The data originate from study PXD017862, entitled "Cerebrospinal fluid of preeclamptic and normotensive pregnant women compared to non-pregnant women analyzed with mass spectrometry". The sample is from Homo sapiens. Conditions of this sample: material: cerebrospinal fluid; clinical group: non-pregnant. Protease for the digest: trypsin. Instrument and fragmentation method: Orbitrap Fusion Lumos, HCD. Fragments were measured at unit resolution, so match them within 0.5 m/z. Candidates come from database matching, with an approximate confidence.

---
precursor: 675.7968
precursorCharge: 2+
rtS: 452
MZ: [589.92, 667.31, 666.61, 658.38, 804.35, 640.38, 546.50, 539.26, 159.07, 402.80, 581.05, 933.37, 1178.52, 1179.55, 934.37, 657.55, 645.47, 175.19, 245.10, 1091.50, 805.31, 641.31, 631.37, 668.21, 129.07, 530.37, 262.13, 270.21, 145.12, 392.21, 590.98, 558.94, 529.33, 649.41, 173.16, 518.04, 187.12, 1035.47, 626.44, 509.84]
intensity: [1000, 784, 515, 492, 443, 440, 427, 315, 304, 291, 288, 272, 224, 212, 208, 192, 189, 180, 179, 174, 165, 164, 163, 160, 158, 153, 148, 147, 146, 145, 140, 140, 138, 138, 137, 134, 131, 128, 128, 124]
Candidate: ATSGTEHQFCGGR
Conf.: near certain
Modifications: none; Molecular formula: C54H83N19O20S; Calculated mass: 1349.5782 Da; Error: +0.6 ppm; Explained intensity: 65%; Cleavages seen: 10 of 12; Taxon: Homo sapiens; Neutral mass: 1349.579 Da; Stretches of unproven order: C10-G12
Labelled peaks:
mz,ion
145.12,a_2
173.16,b_2
175.19,y_1
392.21,y_4
402.80,y_7++
518.04,y_9++
529.33,b_6-H2O
539.26,y_5
546.50,y_10++
589.92,y_11++
631.37,y_12-H2O++
640.38,y_12++
666.61,prec-H2O++
667.31,y_6
668.21,y_6 isotope
804.35,y_7
805.31,y_7 isotope
933.37,y_8
934.37,y_8 isotope
1091.50,y_10
1178.52,y_11